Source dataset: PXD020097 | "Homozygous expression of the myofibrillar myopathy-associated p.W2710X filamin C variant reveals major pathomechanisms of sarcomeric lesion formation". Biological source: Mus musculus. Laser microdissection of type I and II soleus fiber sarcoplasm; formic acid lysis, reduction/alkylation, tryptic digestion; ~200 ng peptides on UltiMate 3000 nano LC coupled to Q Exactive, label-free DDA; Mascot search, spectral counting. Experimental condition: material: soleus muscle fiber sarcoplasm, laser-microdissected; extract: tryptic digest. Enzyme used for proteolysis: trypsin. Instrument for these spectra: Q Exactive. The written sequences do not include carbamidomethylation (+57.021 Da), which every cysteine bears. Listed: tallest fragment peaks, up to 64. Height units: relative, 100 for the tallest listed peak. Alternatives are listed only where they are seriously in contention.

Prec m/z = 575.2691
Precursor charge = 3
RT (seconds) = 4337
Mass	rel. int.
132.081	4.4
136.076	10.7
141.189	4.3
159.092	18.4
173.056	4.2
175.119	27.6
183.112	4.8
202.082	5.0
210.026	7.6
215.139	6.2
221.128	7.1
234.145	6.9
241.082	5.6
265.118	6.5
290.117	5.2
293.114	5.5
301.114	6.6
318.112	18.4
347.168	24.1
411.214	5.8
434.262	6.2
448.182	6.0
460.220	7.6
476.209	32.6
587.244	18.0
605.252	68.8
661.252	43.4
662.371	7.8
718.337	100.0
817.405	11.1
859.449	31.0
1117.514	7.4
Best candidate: ATWTFGDQVLEEGDR, probability 99%
Modified residues: none
Formula: C75H110N20O27
Error: +0.3 ppm
Explained intensity: 63%
Backbone bonds with an ion: 8 of 14
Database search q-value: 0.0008
Organism: Mus musculus
Precursor neutral mass: 1722.785 Da
Assigned peaks: 718.337 y6; 605.252 y5; 476.209 y4; 175.119 y1; 347.168 y3; 159.092 immonium W; 587.244 y5-H2O; 817.405 y7; 460.220 b4; 1117.514 y10; 301.114 internal GDQ; 448.182 internal FGDQ; 173.056 internal GD